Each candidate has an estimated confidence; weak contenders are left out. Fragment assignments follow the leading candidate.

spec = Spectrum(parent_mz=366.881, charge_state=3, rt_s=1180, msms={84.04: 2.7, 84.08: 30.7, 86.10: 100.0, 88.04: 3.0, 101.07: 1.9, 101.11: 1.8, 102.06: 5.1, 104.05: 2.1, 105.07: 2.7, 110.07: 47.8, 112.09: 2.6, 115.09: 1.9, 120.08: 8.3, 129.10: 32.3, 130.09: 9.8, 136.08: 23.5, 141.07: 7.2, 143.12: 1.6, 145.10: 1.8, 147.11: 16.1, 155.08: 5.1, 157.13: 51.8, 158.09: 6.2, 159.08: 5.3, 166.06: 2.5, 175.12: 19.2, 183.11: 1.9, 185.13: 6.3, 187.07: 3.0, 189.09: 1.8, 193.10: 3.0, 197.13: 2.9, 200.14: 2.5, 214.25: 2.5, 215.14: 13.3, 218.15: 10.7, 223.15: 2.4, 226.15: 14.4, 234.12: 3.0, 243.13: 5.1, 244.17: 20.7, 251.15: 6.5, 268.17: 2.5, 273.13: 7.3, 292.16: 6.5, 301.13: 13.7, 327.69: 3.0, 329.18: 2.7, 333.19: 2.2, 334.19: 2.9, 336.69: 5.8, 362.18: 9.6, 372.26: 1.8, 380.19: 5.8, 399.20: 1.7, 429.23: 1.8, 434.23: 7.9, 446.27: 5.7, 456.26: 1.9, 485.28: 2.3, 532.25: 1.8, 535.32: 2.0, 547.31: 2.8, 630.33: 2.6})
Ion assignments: 147.11 y1 +K, 244.17 y2 +P, 372.26 y3 +K, 535.32 y4 +Y, 268.17 y4^2, 336.69 y5^2 +H, 185.13 b2 +AI, 129.10 y1-H2O, 130.09 y1-NH3, 226.15 y2-H2O, 157.13 a2, 215.14 int. IE-CO, 223.15 int. LH-CO, 243.13 int. IE, 251.15 int. LH, 273.13 int. HY-CO, 292.16 int. YK, 301.13 int. HY, 362.18 int. ELH-H2O, 380.19 int. ELH, 429.23 int. HYK, 84.04 Imm-E-H2O, 84.08 Imm-K-NH3, 86.10 Imm-L/I, 101.11 Imm-K, 102.06 Imm-E, 110.07 Imm-H, 136.08 Imm-Y
Top hit: AIELHYKPK
How sure: 0.50
Runners-up: ALELHYKPK 0.50
I/L variants: identical fragment masses.

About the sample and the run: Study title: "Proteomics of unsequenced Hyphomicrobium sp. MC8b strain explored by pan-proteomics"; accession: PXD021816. Sample: Hyphomicrobium sp. MC8b. Conditions of this sample: strain: MC8b; material: cells; medium: mineral minimal medium; time: exponential phase; genome: PRJEB40967. For digestion, trypsin was used. Recorded on Q Exactive HF.